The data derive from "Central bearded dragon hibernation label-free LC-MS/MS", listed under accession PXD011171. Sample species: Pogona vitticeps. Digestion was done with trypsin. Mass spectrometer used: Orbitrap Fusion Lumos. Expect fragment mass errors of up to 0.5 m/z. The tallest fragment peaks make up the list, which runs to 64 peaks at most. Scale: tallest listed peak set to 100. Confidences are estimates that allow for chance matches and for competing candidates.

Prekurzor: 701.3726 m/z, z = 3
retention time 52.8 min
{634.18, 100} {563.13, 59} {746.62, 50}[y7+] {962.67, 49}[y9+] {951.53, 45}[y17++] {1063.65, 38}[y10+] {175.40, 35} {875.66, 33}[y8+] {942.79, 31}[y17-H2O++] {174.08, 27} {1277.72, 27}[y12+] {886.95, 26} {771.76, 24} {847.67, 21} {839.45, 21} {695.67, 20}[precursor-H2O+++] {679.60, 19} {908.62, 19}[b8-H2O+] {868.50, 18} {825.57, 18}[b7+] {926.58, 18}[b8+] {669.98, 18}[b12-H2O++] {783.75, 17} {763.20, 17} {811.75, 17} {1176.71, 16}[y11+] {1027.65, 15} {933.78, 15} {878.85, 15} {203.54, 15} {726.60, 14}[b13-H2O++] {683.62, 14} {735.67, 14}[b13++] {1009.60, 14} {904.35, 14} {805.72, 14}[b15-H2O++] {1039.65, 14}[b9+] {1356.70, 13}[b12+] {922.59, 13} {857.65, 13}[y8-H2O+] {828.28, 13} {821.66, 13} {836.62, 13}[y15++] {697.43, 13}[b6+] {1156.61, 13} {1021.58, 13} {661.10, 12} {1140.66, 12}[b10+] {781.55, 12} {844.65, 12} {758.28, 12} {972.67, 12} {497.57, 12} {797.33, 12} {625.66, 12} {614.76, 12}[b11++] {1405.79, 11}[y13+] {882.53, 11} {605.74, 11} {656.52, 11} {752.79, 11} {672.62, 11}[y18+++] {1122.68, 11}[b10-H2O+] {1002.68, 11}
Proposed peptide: SLETEHKTLTSEIASLQSK [almost certain, 99%]
Modified residues: none; Molecular formula: C89H152N24O34; Theoretical neutral mass: 2101.0903 Da; Matched intensity: 43%; Bonds covered: 11 of 18; Taxon: Pogona vitticeps; Order not fixed by the main ion series: E3-T4, E5-H6, A14-K19